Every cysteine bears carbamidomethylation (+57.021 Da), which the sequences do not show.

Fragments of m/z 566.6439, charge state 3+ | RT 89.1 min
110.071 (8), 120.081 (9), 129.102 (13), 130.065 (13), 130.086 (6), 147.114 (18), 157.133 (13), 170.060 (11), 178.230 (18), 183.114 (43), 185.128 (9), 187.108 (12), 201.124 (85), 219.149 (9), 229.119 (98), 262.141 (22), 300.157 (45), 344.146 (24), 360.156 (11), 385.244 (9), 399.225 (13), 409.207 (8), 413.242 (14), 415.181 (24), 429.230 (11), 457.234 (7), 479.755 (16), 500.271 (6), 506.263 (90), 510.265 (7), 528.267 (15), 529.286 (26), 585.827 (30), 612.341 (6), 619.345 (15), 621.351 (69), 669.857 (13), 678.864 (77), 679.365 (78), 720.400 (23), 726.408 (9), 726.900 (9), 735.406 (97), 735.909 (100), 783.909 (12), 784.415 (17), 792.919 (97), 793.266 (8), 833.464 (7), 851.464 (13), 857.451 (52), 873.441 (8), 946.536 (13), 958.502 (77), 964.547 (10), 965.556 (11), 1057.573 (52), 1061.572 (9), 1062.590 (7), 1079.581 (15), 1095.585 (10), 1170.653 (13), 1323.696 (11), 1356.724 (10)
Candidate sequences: {"LDLDALVTHTLPFDK": "99%"}
Elemental formula: C78H124N18O24
Matched intensity: 87%
Bond coverage: 14 of 14
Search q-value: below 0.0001
Observed mass: 1696.910 Da
Peaks accounted for: y13^2+i at 735.909, b2 at 229.119, y13^2 at 735.406, y14^2 at 792.919, y4 at 506.263, a2 at 201.124, y12^2+i at 679.365, y8 at 958.502, y12^2 at 678.864, y11^2 at 621.351, y7 at 857.451, y9 at 1057.573, int(LDA) at 300.157, y10^2 at 585.827, y9^2 at 529.286, int(DLD) at 344.146, int(DLDA) at 415.181, y6 at 720.400, y2 at 262.141, y1 at 147.114, y14-NH3^2 at 784.415, y8^2 at 479.755, b5 at 528.267, y5 at 619.345, b10 at 1079.581, int(LDAL) at 413.242, y10 at 1170.653, int(DALV) at 399.225, y12-H2O^2 at 669.857, int(AL-CO) at 157.133, y1-H2O at 129.102, y14-H2O^2 at 783.909, y7^2 at 429.230, int(PFD) at 360.156, y12 at 1356.724, int(ALVT) at 385.244, imm(F) at 120.081, int(AL) at 185.128, y13-NH3^2 at 726.900, y13-H2O^2 at 726.408, b10-H2O at 1061.572, imm(H) at 110.071, y3 at 409.207, b4 at 457.234, y11-H2O^2 at 612.341, a5 at 500.271, y1-NH3 at 130.086

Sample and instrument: The proteins underwent trypsin digestion. Acquired on Orbitrap Fusion Lumos with HCD.